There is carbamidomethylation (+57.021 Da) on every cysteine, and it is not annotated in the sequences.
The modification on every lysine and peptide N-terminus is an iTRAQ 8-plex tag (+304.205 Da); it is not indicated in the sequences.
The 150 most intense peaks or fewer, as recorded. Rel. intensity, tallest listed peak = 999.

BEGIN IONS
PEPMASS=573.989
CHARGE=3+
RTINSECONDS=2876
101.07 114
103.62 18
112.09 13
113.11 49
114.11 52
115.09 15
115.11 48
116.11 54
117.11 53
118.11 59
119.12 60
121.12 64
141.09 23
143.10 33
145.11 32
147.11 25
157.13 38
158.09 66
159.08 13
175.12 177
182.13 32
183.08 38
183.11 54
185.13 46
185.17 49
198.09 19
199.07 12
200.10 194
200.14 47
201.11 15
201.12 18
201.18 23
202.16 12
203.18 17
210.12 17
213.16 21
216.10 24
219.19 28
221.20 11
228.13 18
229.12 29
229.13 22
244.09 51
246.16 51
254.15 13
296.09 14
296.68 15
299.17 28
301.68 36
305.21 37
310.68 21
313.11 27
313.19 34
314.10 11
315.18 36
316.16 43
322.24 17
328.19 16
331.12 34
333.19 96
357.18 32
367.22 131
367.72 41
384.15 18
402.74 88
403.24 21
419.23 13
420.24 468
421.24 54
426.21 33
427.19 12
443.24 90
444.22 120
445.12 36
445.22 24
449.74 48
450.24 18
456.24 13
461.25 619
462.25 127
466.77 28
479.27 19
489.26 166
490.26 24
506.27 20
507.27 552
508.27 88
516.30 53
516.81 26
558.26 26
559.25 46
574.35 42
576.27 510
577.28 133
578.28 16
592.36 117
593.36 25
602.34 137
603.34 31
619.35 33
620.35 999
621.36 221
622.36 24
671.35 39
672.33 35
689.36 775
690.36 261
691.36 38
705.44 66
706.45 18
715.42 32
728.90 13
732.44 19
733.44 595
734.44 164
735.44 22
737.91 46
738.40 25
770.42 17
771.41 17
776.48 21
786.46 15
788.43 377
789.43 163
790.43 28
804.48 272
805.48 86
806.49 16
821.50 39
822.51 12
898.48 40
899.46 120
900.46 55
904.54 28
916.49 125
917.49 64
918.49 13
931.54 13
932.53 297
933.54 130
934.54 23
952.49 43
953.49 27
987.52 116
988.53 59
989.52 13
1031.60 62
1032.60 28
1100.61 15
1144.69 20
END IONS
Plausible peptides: {"RDLDPNAGRFVR": "98%"}
Share of listed intensity explained: 34% | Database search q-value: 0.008 | Neutral mass: 1718.945 Da | Order not shown by the fragments: P5-N6, A7-G8, R9-V11
Identified fragments: 689.36: b3; 461.25: b1; 507.27: y9-H2O²⁺; 576.27: b2; 804.48: b4; 690.36: b3+i; 175.12: y1; 577.28: y4; 462.25: b1+i; 916.49: y8; 899.46: y8-NH3; 402.74: b4²⁺; 805.48: b4+i; 705.44: y6; 917.49: y8+i; 900.46: y8-NH3+i; 671.35: b3-H2O; 558.26: b2-H2O; 706.45: y6+i; 578.28: y4+i

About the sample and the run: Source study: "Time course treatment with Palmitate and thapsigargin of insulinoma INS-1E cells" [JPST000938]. The origin of the sample is Rattus rattus. Sample details: material: INS-1E insulinoma cells; strain: INS-1E. Proteolysis: trypsin. Instrument and fragmentation method: LTQ Orbitrap Velos, HCD. MS2 resolution: low (0.5 m/z tolerance).